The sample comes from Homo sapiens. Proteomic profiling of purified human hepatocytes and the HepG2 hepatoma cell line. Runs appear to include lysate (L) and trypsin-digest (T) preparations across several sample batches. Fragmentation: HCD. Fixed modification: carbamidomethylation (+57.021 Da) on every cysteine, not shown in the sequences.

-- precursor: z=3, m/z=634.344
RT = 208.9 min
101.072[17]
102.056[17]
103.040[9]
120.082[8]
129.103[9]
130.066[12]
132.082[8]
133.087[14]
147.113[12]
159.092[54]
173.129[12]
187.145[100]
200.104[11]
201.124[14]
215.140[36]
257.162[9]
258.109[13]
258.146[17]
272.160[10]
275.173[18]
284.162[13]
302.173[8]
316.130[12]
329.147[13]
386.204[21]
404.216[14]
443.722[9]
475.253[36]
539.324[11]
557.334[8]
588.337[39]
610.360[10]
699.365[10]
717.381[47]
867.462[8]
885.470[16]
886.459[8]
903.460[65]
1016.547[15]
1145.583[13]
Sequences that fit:
  TLSLAAAQELWELAEQK - secure, 99%
Explained intensity: 92% | Protein: Biliverdin reductase A (BLVRA, P53004) | Protein's organism: Homo sapiens | Neutral mass: 1900.010 Da
Identified fragments: 147.113 y1, 275.173 y2, 404.216 y3, 475.253 y4, 588.337 y5, 717.381 y6, 903.460 y7, 1016.547 y8, 1145.583 y9, 215.140 b2, 302.173 b3, 557.334 b6, 885.470 b9, 129.103 y1-H2O, 257.162 y2-H2O, 258.146 y2-NH3, 386.204 y3-H2O, 699.365 y6-H2O, 443.722 y7-NH3^2+, 284.162 b3-H2O, 539.324 b6-H2O, 610.360 b7-H2O, 867.462 b9-H2O, 187.145 a2, 173.129 LS-CO internal, 200.104 AQ internal, 201.124 LS internal, 258.109 QE internal, 272.160 SLA internal, 316.130 WE internal, 329.147 AQE internal, 101.072 immonium Q, 102.056 immonium E, 159.092 immonium W